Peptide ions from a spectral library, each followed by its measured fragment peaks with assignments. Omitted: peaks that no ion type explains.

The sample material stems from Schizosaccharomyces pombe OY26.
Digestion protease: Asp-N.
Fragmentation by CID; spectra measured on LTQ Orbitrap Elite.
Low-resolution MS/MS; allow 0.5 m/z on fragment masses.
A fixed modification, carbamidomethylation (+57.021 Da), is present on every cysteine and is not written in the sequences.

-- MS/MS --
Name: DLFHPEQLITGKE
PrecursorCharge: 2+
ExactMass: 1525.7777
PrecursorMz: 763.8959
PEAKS
434.20 [139] y4
485.21 [123] a4
513.21 [206] b4
576.47 [224] y10++
706.62 [178] y12++
867.33 [250] b7
980.48 [196] b8
981.54 [126] b8 iso1
1014.46 [999] y9
1015.46 [348] y9 iso1
1093.45 [371] b9
1094.55 [192] b9 iso1
1176.55 [132] b10-H2O
1194.62 [127] b10
Confidence in the match: very strong

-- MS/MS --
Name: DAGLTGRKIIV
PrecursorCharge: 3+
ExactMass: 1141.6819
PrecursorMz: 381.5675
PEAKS
159.02 [88] a2
187.03 [66] b2
393.90 [118] y7++
450.42 [77] y8++
478.98 [999] y9++
514.50 [24] y10++
Confidence in the match: very strong

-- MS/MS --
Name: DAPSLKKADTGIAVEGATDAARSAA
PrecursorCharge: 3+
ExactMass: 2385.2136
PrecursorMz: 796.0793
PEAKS
546.24 [317] y6
680.83 [161] y15++
684.41 [304] b14++
713.94 [782] b22+++
748.90 [386] b15++
762.36 [571] y8
763.34 [295] y8 iso1
766.64 [407] b24+++
833.35 [352] y9
890.35 [999] y10
891.40 [361] y10 iso1
921.06 [245] b19++
1001.50 [143] y11-H2O
1019.43 [698] y11
1020.42 [296] y11 iso1
1070.23 [229] b22++
1118.48 [236] y12
1189.47 [208] y13
Confidence in the match: very strong